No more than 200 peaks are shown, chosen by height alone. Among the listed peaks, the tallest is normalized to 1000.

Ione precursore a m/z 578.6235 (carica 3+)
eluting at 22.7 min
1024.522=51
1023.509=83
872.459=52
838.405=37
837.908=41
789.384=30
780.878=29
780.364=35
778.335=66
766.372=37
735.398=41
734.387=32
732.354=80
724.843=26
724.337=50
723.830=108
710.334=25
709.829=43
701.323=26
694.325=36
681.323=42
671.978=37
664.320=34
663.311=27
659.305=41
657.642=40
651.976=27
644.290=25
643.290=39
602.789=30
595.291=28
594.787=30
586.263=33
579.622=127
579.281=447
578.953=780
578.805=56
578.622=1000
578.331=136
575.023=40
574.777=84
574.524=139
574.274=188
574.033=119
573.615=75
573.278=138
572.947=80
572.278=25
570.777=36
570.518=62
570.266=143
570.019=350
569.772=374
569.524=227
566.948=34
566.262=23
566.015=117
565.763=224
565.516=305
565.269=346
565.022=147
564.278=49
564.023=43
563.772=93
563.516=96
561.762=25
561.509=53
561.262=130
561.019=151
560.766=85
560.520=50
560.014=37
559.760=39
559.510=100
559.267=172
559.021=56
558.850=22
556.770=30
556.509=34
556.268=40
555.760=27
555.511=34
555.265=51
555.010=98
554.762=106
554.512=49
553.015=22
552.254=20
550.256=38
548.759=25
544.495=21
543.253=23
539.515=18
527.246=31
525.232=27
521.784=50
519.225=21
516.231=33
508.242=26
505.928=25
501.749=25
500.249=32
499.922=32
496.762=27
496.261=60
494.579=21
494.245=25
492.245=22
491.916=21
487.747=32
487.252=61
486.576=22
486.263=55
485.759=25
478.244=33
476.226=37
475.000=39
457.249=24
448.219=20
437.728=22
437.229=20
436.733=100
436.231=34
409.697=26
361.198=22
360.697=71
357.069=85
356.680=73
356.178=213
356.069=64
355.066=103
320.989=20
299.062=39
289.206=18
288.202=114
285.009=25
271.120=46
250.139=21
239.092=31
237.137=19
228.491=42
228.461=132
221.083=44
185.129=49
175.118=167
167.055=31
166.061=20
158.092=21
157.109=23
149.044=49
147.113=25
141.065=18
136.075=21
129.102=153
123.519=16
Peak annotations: 175.118 y1, 288.202 y2, 732.354 y6, 1023.509 y8, 569.772 y9^2, 789.384 y13^2, 250.139 b4^2, 356.178 b6^2, 501.749 b8^2, 594.787 b10^2, 659.305 b11^2, 723.830 b12^2, 780.364 b13^2, 157.109 y1-18, 158.092 y1-17, 560.766 y9-18^2, 561.262 y9-17^2, 780.878 y13-17^2, 694.325 b6-17, 572.947 precursor-17^3, 578.622 precursor^3, 136.075 imm Y, 289.206 y2 13C, 356.680 b6^2 13C, 561.762 y9-17^2 13C, 573.278 precursor-17^3 13C, 573.615 precursor-17^3 13C2, 578.953 precursor^3 13C, 595.291 b10^2 13C, 724.337 b12^2 13C, 724.843 b12^2 13C2
Peptide candidates:
1) RGERPDYKGEEELR	0.99
Modifications: none; Cleavages seen: 9 of 13; Source protein: Serine/arginine repetitive matrix protein 2 (SRRM2, Q9UQ35); Protein's organism: Homo sapiens; Observed mass: 1732.849 Da

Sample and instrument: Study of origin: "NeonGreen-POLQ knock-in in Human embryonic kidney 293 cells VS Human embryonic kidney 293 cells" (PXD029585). Sample species: Homo sapiens. The sample: strain: HEK-293T; material: nuclear extract; extract: mNeonGreen-Trap immunoprecipitation. The proteins had been digested by trypsin. Spectra from Orbitrap Exploris 480, fragmentation method HCD.